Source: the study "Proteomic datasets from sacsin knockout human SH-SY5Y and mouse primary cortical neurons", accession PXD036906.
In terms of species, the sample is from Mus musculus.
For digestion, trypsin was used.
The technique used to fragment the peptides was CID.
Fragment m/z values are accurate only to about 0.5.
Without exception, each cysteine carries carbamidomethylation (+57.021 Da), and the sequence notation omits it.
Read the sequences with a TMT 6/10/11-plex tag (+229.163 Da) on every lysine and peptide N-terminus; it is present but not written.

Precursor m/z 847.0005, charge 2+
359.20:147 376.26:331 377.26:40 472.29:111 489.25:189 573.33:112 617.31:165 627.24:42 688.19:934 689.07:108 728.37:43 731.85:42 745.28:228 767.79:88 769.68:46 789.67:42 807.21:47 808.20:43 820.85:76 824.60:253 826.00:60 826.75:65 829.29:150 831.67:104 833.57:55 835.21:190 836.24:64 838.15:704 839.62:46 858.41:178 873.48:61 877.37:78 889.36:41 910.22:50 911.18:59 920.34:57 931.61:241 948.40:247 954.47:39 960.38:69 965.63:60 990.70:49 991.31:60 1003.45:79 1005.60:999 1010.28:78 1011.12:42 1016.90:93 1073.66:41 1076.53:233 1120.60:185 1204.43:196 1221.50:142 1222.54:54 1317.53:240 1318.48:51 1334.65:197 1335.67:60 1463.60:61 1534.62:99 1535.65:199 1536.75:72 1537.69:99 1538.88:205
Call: ELTDFLQQLK
Reliability: 99%
Could also be: none found
Mods: only the fixed ones | Molecular formula: C72[13C]8H131N15[15N]2O22 | Calculated mass: 1691.9864 Da | Mass error: +0.0 ppm | Share of listed intensity explained: 67% | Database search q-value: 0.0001
Fragment ions: 1005.60 is y6; 688.19 is b4; 838.15 is prec-H2O++; 376.26 is y1; 948.40 is b6; 1317.53 is b9; 1076.53 is b7; 745.28 is y4; 1334.65 is y9; 1204.43 is b8; 835.21 is b5; 489.25 is y2; 1120.60 is y7; 858.41 is y5; 617.31 is y3; 359.20 is b1; 1221.50 is y8; 573.33 is b3; 472.29 is b2 or y2-NH3; 689.07 is b4 M+1; 836.24 is b5 M+1; 1335.67 is y9 M+1; 920.34 is a6; 1222.54 is y8 M+1; 1318.48 is b9 M+1; 728.37 is y4-NH3; 377.26 is y1 M+1